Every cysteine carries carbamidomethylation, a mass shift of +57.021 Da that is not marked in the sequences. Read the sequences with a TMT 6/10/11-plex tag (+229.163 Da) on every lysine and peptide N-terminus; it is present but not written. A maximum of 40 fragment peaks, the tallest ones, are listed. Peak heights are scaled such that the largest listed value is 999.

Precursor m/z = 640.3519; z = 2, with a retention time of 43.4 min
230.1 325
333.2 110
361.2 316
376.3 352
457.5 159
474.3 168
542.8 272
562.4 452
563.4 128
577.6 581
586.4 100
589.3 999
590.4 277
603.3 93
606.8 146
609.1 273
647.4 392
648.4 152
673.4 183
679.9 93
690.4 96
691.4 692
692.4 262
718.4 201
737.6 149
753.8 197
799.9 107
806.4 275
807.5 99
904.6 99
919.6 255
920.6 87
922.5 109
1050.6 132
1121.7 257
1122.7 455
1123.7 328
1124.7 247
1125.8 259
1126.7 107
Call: MLDEGEK, probability 0.99
Monoisotopic mass: 1278.6895 Da | Backbone bonds with an ion: 5 of 6 | Measured neutral mass: 1278.689 Da | Order taken from the database: G5-E6
Fragment ions: 333.2 a1; 361.2 b1; 376.3 y1; 474.3 b2; 562.4 y3; 563.4 y3 iso1; 589.3 b3; 590.4 b3 iso1; 673.4 y4-H2O; 690.4 a4; 691.4 y4; 692.4 y4 iso1; 718.4 b4; 806.4 y5; 807.5 y5 iso1; 904.6 b6; 919.6 y6; 920.6 y6 iso1

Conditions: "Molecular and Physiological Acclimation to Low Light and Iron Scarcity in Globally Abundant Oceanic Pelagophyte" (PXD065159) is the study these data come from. Origin (species): Pelagomonas calceolata. Recorded for this sample: strain: CCMP1756; material: cells; medium: Aquil synthetic seawater; mixed conditions: iron replete, deplete and resupply at high and low light, day and night, plus pooled reference; fraction: 3. Digestion: trypsin. These are CID spectra acquired on LTQ Orbitrap Velos. The fragment scans are low resolution (about ±0.5 m/z).